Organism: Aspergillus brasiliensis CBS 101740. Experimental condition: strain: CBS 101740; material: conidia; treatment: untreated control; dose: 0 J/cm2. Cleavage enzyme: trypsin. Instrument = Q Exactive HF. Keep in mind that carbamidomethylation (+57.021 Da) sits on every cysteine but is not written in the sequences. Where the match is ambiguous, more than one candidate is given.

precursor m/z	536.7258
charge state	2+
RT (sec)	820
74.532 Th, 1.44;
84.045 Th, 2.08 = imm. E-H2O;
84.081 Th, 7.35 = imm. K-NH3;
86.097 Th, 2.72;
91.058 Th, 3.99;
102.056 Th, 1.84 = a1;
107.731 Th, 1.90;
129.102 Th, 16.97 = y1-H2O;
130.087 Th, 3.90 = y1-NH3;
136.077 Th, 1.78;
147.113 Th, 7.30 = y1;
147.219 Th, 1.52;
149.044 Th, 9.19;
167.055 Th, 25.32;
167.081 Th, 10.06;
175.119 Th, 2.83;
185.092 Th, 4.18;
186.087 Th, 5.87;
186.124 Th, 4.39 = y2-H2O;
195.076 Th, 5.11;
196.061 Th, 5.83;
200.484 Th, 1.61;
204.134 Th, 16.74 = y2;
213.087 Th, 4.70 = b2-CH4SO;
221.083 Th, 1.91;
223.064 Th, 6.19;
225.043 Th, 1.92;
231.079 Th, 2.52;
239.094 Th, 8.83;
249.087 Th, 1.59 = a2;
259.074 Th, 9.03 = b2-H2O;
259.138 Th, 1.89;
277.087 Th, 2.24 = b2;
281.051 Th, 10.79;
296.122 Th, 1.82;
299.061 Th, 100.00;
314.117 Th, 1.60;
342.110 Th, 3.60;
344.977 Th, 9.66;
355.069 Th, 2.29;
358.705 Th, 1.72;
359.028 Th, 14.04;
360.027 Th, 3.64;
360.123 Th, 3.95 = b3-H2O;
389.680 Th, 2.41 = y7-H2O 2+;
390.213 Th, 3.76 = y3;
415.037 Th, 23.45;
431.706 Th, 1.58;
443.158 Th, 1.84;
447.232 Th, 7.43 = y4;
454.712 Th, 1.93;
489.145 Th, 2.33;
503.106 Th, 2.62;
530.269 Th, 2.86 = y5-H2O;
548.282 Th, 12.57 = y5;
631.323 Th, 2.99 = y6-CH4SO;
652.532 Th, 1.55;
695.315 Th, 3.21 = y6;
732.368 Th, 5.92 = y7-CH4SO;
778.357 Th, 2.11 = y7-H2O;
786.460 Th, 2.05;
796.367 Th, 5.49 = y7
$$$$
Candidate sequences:
1. EM(+15.99)TM(+15.99)TGWGK (prob. 99%)
Monoisotopic mass: 1071.4365 Da
Backbone bonds with an ion: 7 of 8
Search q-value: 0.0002
From protein: Nephrocystin 3-like N-terminal domain-containing protein (ASPBRDRAFT_162737, A0A1L9U5M6)
Position in protein: 817-825
Organism: Aspergillus brasiliensis
Measured neutral mass: 1071.437 Da
Residues whose order the peaks leave open: E1-M2